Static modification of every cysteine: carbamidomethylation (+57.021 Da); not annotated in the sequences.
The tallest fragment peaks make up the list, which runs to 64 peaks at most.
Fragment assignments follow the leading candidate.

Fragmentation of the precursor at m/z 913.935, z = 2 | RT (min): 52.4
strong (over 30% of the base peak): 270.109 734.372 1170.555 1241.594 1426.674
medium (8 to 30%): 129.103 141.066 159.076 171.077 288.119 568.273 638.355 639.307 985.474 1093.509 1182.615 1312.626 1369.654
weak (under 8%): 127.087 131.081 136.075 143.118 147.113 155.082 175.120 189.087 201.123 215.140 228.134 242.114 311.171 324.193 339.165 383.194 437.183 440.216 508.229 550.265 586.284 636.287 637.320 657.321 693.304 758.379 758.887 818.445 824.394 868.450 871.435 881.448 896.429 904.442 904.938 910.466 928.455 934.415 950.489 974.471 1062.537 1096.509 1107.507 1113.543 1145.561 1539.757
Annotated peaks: 734.372: y7, 1426.674: y16, 1170.555: y12, 1241.594: y13, 270.109: b3-H2O, 985.474: y10, 288.119: b3, 1369.654: y15, 141.066: b2-H2O, 568.273: b7-H2O, 1312.626: y14, 1093.509: b13, 639.307: b8-H2O, 159.076: b2, 171.077: int(TS-H2O), 1096.509: y11-NH3, 136.075: immonium Y, 904.938: precursor-H2O++, 928.455: y9, 201.123: y2-H2O, 637.320: y6, 871.435: y8, 1539.757: y17, 1113.543: y11, 127.087: int(PG-CO), 440.216: b5-H2O, 586.284: b7, 131.081: a2, 155.082: int(PG), 824.394: b10-H2O, 657.321: b8, 228.134: int(LGG), 189.087: int(TS), 383.194: b4-H2O
Peptide: GTELGGAAGQGGHPPGYTSL - firm
Mods: none
Molecular formula: C78H119N23O28
Monoisotopic mass: 1825.8595 Da
Intensity explained: 76%
Source protein: EMILIN-1 (EMILIN1, Q9Y6C2)
Location: 384-403
Protein's organism: Homo sapiens
Observed mass: 1825.855 Da
Order not shown by the fragments: G1-T2, P15-L20

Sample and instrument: The biological source of the sample is Homo sapiens. The sample: material: lung tissue; clinical group: adjacent non-malignant lung tissue; method: nanoLC-MS/MS, Q Exactive Plus, data-dependent, label-free. Fragmentation | HCD.